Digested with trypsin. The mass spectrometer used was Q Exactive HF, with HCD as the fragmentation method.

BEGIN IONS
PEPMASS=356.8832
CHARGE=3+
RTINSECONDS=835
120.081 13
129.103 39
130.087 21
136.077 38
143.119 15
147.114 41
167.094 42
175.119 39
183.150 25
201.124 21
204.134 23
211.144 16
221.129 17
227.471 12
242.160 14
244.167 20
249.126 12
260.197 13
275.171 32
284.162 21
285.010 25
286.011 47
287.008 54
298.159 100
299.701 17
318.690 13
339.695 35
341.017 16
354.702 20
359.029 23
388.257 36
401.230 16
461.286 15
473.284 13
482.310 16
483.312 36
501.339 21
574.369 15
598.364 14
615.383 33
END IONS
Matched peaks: imm F at 120.08 | y1-H2O at 129.10 | y1-NH3 at 130.09 | y1 at 147.11 | b4 2+ at 298.16 | b5 2+ at 354.70 | b3 at 401.23
Rank 1: RPFH[+57.0215]LLTK
Reliability: very likely
Formula: C50H81N15O11 | Calculated mass: 1067.6240 Da | Matched intensity: 24% | Bonds covered: 4 of 7 | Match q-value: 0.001 | Measured neutral mass: 1067.628 Da | Order not fixed by the main ion series: R1-F3, L6-T7